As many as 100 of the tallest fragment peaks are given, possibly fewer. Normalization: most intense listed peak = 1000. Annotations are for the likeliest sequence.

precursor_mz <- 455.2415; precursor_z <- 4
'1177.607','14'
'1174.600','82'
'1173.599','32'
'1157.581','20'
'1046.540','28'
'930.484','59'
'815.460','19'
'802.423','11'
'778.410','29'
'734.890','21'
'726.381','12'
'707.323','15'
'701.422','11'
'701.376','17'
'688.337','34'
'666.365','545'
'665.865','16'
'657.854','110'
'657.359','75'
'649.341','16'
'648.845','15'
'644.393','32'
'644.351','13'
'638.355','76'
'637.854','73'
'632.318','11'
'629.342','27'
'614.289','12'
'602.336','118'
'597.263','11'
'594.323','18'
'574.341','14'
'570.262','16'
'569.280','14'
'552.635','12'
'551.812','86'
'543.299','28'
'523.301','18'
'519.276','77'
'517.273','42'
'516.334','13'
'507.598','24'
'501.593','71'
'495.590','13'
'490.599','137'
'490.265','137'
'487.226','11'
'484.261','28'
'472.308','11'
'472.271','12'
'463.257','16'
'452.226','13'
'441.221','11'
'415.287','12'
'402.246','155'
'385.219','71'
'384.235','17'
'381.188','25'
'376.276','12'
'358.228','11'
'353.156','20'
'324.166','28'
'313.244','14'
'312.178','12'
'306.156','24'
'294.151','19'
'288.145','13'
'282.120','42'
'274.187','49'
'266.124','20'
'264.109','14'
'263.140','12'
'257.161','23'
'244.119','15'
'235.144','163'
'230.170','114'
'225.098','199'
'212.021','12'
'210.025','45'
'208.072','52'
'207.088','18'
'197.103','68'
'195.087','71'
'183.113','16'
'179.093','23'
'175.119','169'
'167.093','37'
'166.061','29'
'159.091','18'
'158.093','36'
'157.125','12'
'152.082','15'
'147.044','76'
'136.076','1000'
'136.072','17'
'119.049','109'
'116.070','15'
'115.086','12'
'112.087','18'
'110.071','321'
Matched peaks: 110.071 (H immonium) | 112.087 (R-NH3 immonium) | 136.076 (Y immonium) | 158.093 (y1-NH3) | 167.093 (int HG-CO) | 175.119 (y1) | 195.087 (int HG) | 197.103 (int SH-CO) | 207.088 (int SH-H2O) | 225.098 (int SH) | 230.170 (intact tag) | 235.144 (a2) | 244.119 (b4++) | 257.161 (y2-NH3) | 263.140 (b2) | 264.109 (int SHG-H2O) | 266.124 (int HGA) | 274.187 (y2) | 282.120 (int SHG) | 306.156 (int VSH-H2O) | 324.166 (int VSH) | 353.156 (int SHGA) | 381.188 (int VSHG) | 384.235 (y3-H2O) | 385.219 (y3-NH3) | 402.246 (y3) | 415.287 (int GK[+229.1629]) | 472.308 (int GK[+229.1629]G) | 487.226 (b4) | 490.265 (y12+++) | 490.599 (y12+++ 13C) | 516.334 (int TGK[+229.1629]) | 517.273 (y4) | 519.276 (y13+++) | 523.301 (y7++) | 543.299 (y8-NH3++) | 551.812 (y8++) | 594.323 (b10++) | 602.336 (y9++) | 614.289 (y5-NH3) | 629.342 (y10-NH3++) | 637.854 (y10++) | 638.355 (y10++ 13C) | 644.351 (int K[+229.1629]GND) | 657.359 (y11-H2O++) | 657.854 (y11-NH3++) | 666.365 (y11++) | 688.337 (y6) | 726.381 (y12-NH3++) | 734.890 (y12++) | 778.410 (y13++)
Best match: YVSHGATGK[+229.1629]GNDQVR - secure, 99%
Formula: C74[13C]4H125N24[15N]O25; Calculated mass: 1816.9383 Da; Precursor mass error: -0.8 ppm; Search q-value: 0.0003; Protein's organism: Mus musculus; Precursor neutral mass: 1816.937 Da; Order not fixed by the main ion series: Y1-V2

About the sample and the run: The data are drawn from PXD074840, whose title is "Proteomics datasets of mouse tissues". Species of origin: Mus musculus. The sample: strain: C57BL/6N; sex: male and female mixed in TMT set. Proteins were cut into peptides with trypsin. MS2 spectra: HCD, acquired on Orbitrap Exploris 240.